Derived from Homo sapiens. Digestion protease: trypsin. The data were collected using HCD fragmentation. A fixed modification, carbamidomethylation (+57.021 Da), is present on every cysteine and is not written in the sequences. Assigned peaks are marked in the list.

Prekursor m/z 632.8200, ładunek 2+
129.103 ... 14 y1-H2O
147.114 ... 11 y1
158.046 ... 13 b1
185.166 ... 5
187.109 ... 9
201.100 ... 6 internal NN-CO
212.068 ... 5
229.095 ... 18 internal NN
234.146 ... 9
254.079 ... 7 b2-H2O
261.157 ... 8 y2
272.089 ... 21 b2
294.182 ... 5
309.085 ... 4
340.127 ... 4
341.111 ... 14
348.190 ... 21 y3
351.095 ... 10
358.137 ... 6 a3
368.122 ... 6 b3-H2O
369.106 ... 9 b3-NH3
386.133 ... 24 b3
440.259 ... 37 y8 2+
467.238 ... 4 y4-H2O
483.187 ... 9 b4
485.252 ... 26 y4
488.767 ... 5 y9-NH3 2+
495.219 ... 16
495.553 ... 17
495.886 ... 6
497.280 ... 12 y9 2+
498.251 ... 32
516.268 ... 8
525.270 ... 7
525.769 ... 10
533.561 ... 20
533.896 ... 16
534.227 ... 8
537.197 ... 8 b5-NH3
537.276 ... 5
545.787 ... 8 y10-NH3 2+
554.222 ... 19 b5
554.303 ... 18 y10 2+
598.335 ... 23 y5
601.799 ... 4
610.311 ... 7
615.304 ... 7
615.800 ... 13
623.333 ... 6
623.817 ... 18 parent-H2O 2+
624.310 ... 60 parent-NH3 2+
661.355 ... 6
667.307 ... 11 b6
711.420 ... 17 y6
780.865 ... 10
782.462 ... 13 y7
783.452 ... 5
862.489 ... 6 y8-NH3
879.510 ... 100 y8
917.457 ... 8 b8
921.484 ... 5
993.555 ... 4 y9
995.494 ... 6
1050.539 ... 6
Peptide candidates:
  [+42.0106]-DNNPALLHSNK - 99%
Elemental formula: C53H85N17O19 | Precursor mass error: +3.7 ppm | Protein match: SHC-transforming protein 4 (SHC4, Q6S5L8) | Residues: 620-630 | Taxon: Homo sapiens | Observed mass: 1263.625 Da